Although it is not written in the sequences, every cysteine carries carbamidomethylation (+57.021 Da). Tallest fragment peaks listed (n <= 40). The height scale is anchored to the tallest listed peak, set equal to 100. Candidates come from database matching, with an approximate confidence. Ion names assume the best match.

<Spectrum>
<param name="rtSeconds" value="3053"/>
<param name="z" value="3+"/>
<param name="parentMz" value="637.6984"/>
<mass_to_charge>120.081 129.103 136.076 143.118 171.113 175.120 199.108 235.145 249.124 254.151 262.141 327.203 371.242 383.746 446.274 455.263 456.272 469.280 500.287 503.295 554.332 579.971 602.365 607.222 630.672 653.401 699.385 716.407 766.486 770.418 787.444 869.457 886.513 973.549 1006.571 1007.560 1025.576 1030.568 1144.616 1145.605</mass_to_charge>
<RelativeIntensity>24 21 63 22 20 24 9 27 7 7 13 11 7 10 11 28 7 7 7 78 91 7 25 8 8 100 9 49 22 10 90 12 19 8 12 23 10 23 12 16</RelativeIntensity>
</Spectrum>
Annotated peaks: 175.120 (y1); 446.274 (y4); 503.295 (y5); 602.365 (y6); 716.407 (y7); 787.444 (y8); 886.513 (y9); 973.549 (y10); 1030.568 (y11); 1144.616 (y12); 371.242 (y3-H2O); 699.385 (y7-NH3); 770.418 (y8-NH3); 1007.560 (b11-H2O); 143.118 (int(AV-CO)); 171.113 (int(AV)); 327.203 (int(VIN))
Possible sequences:
1. [Acetyl]-GITAAVVINGSVANVGGTLR - firm, 99%
Mods: acetylation on the N-terminus | Mass error: +7.8 ppm | Matched intensity: 46% | Cleavages seen: 10 of 19 | Organism: Homo sapiens | Observed mass: 1910.073 Da | Order not fixed by the main ion series: G1-I8, G17-L19

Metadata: This one is from Homo sapiens. Enzymatic digestion was performed using trypsin. These are HCD spectra.